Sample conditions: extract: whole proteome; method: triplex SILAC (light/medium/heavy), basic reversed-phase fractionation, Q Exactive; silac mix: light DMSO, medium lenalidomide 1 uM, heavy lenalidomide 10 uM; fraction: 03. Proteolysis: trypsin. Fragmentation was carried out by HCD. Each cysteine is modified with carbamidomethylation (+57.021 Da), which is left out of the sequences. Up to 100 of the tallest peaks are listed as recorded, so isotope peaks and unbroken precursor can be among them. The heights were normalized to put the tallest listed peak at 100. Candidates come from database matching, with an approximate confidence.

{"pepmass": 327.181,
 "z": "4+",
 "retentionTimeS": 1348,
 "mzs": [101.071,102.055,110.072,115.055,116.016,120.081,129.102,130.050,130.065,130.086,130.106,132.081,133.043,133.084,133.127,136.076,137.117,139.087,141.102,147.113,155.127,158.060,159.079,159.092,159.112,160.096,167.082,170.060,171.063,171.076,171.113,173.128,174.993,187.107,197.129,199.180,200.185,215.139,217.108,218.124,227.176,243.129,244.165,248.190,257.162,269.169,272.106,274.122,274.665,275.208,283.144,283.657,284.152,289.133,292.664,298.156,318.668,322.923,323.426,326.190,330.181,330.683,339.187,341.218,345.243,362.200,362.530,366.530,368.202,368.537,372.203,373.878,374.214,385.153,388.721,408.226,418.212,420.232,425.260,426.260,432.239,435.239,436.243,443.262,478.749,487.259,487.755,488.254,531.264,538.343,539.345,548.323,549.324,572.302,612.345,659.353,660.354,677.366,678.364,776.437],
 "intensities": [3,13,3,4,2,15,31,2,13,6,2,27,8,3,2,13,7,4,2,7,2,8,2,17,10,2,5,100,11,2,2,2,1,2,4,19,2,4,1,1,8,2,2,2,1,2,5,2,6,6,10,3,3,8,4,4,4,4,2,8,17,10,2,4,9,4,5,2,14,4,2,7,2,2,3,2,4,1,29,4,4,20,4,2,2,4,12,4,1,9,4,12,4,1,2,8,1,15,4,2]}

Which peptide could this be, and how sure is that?
  WKQSVELCKK, probability 99%

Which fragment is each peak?
y1 (147.113); y2 (275.208); y3 (435.239); y3²⁺ (218.124); y4 (548.323); y4²⁺ (274.665); y5 (677.366); y5²⁺ (339.187); y6 (776.437); y6²⁺ (388.721); y7²⁺ (432.239); y9³⁺ (373.878); y1-H2O (129.102); y1-NH3 (130.086); y3-NH3 (418.212); y5-H2O (659.353); y5-H2O²⁺ (330.181); y8-H2O²⁺ (487.259); y8-NH3²⁺ (487.755); b2-NH3 (298.156); parent-NH3⁴⁺ (322.923); int(KQSV) (443.262); int(ELCK) (531.264); Imm-Q (101.071); Imm-E (102.055); Imm-C(cam) (133.043); Imm-W (159.092); Imm-W+i (160.096); y5-H2O²⁺+i (330.683); y9³⁺+i (374.214); y3+i (436.243); y8-NH3²⁺+i (488.254); y4+i (549.324); y5-H2O+i (660.354); y5+i (678.364)

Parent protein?
Clathrin heavy chain 1 (CLTC, Q00610), residues 1521 to 1530.

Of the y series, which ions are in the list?
y1, y2, y3, y4, y5, y6, y7 and y9.

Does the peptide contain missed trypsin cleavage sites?
missed=2; after K2 and K9.